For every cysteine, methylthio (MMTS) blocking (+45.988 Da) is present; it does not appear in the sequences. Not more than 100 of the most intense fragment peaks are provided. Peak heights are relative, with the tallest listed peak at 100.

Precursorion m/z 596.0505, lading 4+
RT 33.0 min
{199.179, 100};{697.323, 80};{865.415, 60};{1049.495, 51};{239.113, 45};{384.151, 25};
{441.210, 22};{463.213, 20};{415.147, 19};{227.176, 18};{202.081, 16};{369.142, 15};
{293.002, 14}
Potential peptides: {"IITTHTPHSSKEPSPAPHSNDK": "60%"}
Measured neutral mass: 2380.173 Da
Peak identities: {"y4": 463.213, "y6": 697.323, "y8": 865.415, "y10": 1049.495, "b2": 227.176, "a2": 199.179, "int. SN": 202.081, "int. TH": 239.113, "int. TTHT": 441.210}

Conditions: The sample material stems from Saccharomyces cerevisiae. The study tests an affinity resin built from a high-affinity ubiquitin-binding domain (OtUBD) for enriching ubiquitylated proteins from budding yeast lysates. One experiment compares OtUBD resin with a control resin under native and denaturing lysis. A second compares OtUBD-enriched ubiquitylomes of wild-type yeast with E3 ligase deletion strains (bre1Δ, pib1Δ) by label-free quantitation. Sample details: material: whole cell lysate, affinity pulldown eluate; medium: YPD; time: mid-exponential phase. Protease: trypsin. Measurements were performed with Q Exactive as the instrument.